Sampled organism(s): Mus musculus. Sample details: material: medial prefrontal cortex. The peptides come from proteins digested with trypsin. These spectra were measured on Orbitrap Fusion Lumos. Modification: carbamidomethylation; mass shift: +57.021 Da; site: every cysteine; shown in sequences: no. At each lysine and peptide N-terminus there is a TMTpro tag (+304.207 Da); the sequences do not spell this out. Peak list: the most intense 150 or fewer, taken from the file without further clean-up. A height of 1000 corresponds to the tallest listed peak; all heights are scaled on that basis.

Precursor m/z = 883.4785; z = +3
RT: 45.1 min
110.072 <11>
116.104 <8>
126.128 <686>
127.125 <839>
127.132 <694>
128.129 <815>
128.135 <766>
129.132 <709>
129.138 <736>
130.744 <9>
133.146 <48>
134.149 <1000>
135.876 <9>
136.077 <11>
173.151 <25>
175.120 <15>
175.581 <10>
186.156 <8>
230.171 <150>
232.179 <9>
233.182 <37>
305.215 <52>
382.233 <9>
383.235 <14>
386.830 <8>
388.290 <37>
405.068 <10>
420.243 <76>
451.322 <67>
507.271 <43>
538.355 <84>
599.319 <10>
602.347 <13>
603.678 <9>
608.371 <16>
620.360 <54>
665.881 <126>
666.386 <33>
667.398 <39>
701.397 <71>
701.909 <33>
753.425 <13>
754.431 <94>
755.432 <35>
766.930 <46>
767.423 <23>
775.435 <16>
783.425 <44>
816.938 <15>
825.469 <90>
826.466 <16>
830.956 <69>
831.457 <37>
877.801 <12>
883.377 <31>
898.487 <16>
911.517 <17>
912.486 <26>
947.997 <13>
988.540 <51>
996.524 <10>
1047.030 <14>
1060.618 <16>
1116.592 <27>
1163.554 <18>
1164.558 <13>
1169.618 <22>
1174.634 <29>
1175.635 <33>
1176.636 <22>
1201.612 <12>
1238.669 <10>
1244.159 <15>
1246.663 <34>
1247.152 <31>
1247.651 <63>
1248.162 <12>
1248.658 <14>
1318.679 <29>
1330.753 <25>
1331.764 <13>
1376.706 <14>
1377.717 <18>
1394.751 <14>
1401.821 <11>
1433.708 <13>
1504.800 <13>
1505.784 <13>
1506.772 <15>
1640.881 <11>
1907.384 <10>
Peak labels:
126.128 → reporter ion
127.125 → reporter ion
127.132 → reporter ion
128.129 → reporter ion
128.135 → reporter ion
129.132 → reporter ion
129.138 → reporter ion
133.146 → reporter ion
134.149 → reporter ion
136.077 → imm(Y)
305.215 → intact tag
420.243 → b1
451.322 → y1
507.271 → b2
538.355 → y2
602.347 → b3-H2O
608.371 → b5²⁺
620.360 → b3
665.881 → b6²⁺
666.386 → b6²⁺ M+1
667.398 → y3
701.397 → b7²⁺
754.431 → y4
755.432 → a4
766.930 → b8²⁺
783.425 → b4
825.469 → y5
826.466 → y5 M+1
830.956 → b9²⁺
831.457 → b9²⁺ M+1
877.801 → p-NH3³⁺
912.486 → b10²⁺
947.997 → b11²⁺
988.540 → y6
1047.030 → b13-H2O²⁺
1116.592 → y7
1247.651 → y8
1248.658 → y8 M+1
1318.679 → y9
1330.753 → b6
1331.764 → b6 M+1
1433.708 → y10
Peptide: DSLYKDAMQYASESK
Confidence: very high
Alternative assignments: nothing close
Mods: only the fixed ones
Mass error: +5.7 ppm
Explained intensity: 89%
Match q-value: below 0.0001
Observed mass: 2647.414 Da